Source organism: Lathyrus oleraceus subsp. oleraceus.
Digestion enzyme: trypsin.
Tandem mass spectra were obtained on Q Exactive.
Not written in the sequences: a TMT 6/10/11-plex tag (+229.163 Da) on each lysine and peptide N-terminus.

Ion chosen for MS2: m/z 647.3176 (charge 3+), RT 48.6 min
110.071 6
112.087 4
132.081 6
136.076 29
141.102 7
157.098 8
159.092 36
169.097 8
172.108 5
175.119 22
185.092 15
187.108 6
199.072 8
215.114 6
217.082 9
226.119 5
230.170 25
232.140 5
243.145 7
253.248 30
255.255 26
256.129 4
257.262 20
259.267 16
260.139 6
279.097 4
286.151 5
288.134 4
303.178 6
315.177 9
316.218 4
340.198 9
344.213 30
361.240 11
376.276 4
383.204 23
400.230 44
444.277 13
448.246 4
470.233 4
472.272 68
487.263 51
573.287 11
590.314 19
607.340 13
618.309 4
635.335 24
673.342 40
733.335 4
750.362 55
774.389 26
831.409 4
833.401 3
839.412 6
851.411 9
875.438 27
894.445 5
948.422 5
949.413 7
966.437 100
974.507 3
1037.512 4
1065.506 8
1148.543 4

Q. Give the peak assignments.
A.
112.087  imm(R-NH3)
136.076  imm(Y)
141.102  int PA-CO
157.098  int SP-CO
159.092  imm(W)
169.097  int PA
175.119  y1
185.092  int SP
199.072  int DT-H2O
215.114  y2-NH3
217.082  int DT
226.119  int PAG
230.170  whole tag
232.140  y2
256.129  int SPA
260.139  int TW-CO
279.097  int YD
286.151  y3-NH3
288.134  int TW
303.178  y3
316.218  a1
344.213  b1
383.204  y4-NH3
400.230  y4
444.277  a2
470.233  y5-NH3
472.272  b2
487.263  y5
607.340  a3
618.309  b3-NH3
635.335  b3
673.342  y6
733.335  b4-NH3
750.362  b4
774.389  y7
833.401  b5-H2O
851.411  b5
875.438  y8
948.422  b6-H2O
949.413  b6-NH3
966.437  b6
974.507  y9
1037.512  a7
1065.506  b7
1148.543  b8-H2O

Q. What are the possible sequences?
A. NQYDTDVTTWSPAGR (confidence 99%)